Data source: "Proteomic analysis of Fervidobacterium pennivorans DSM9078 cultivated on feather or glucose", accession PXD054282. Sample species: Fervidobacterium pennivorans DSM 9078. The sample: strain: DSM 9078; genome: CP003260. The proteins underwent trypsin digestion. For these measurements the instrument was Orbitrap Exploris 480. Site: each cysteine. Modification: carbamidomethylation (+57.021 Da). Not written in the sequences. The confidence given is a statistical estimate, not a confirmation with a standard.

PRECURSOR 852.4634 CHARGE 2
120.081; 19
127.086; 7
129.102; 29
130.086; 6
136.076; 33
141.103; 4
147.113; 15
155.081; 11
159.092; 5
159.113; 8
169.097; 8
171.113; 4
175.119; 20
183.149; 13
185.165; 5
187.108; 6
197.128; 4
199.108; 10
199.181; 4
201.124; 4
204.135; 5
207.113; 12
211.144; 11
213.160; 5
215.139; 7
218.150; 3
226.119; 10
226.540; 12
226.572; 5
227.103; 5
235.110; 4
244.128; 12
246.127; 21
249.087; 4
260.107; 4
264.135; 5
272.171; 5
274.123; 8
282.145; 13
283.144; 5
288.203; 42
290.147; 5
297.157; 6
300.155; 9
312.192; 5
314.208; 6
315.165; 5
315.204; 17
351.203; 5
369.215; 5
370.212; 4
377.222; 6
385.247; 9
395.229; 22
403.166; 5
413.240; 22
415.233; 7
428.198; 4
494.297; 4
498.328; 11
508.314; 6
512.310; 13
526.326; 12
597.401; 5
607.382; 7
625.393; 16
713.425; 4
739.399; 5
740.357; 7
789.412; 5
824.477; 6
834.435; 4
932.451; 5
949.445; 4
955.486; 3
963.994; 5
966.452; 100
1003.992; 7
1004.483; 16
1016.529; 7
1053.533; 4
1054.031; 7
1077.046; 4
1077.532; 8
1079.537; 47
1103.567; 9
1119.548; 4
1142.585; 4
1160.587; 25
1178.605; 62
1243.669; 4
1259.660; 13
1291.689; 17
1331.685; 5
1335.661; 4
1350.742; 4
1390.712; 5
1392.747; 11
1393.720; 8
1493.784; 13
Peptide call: LPTTIVLPESSYDIR - confident
Mods: none; Monoisotopic mass: 1702.9142 Da; Precursor mass error: -1.1 ppm; Matched intensity: 56%; Bonds covered: 9 of 14; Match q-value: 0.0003; Observed mass: 1702.912 Da; Residues the ladder does not order: L1-P2, P8-E9, S10-D13
Fragment assignments: {"136.076": "Imm-Y", "171.113": "internal-PT-28", "175.119": "y1", "183.149": "a2", "185.165": "internal-IV-28", "197.128": "internal-TI-18", "199.108": "internal-PT", "211.144": "b2", "213.160": "internal-IV", "215.139": "internal-TI", "227.103": "internal-PE", "282.145": "internal-PTT-18", "288.203": "y2", "300.155": "internal-PTT", "312.192": "b3", "314.208": "internal-TIV", "385.247": "a4", "395.229": "b4-18", "413.240": "b4", "498.328": "a5", "508.314": "b5-18", "512.310": "internal-PTTIV", "526.326": "b5", "597.401": "a6", "607.382": "b6-18", "625.393": "b6", "740.357": "y6", "966.452": "y8", "1079.537": "y9", "1160.587": "y10-18", "1178.605": "y10", "1291.689": "y11", "1392.747": "y12", "1493.784": "y13"}